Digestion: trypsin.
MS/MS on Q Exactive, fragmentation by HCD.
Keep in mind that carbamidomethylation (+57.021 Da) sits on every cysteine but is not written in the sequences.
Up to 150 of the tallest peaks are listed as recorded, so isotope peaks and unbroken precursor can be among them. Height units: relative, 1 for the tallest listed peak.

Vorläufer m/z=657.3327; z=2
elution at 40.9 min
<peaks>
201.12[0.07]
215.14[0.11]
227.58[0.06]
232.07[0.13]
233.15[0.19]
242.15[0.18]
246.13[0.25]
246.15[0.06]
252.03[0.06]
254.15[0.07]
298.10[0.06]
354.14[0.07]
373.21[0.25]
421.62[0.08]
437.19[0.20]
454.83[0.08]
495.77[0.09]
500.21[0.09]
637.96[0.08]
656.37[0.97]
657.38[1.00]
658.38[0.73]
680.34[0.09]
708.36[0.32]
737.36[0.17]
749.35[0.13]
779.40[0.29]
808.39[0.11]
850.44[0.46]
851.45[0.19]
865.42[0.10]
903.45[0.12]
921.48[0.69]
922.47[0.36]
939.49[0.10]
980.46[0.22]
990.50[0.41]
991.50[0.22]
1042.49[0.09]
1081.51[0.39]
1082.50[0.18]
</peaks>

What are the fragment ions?
* 201.12 = IS internal
* 215.14 = y2-H2O
* 232.07 = AC internal
* 233.15 = y2
* 242.15 = b2
* 708.36 = b6
* 779.40 = b7
* 850.44 = b8
* 851.45 = b8 13C
* 903.45 = b9-H2O
* 921.48 = b9
* 1081.51 = b10
* 1082.50 = b10 13C

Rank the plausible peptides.
LQISHEAAACIT 99%

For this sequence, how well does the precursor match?
+4.8 ppm, based on a calculated m/z of 657.3295.

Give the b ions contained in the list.
b2, b6, b7, b8, b9 and b10.

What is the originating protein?
ATP-dependent RNA helicase A (DHX9, Q08211), residues 1090 to 1101.